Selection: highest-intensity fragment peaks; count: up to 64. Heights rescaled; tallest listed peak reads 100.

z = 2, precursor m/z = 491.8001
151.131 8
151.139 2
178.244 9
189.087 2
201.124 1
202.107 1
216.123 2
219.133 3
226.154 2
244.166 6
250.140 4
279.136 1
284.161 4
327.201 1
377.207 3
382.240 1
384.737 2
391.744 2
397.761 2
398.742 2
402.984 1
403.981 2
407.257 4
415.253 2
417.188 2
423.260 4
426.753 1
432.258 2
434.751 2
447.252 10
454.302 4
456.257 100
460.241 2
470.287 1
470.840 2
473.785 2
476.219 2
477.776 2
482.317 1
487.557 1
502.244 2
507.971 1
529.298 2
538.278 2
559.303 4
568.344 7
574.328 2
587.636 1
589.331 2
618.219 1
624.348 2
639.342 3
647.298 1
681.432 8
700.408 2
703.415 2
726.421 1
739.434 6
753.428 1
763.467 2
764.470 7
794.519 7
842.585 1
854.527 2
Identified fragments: {"244.166": "y2+ +PK", "454.302": "y4+ +PI", "568.344": "y5+ +N", "681.432": "y6+ +L", "794.519": "y7+ +L", "397.761": "y7++", "189.087": "b2+ +ST", "415.253": "b4+ +LL", "529.298": "b5+ +N", "739.434": "b7+ +PI", "226.154": "y2-H2O+", "284.161": "b3-H2O+"}
Sequence: STLLNPIPK (prob. 0.99)
Modifications: none | Theoretical neutral mass: 981.5859 Da | Backbone bonds with an ion: 5 of 8 | Precursor neutral mass: 981.586 Da

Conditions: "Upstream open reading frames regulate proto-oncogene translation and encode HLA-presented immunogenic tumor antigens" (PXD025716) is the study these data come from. The sample originates from Homo sapiens. Experimental condition: material: CD34-enriched hematopoietic progenitor cells from mobilized blood; clinical group: benign (no hematological malignancy); extract: HLA class I peptides (W6/32 immunoaffinity); method: nano-LC-MS/MS, Orbitrap Fusion Lumos, CID, positive. Protease treatment was omitted before the peptides were measured. Fragmented by CID.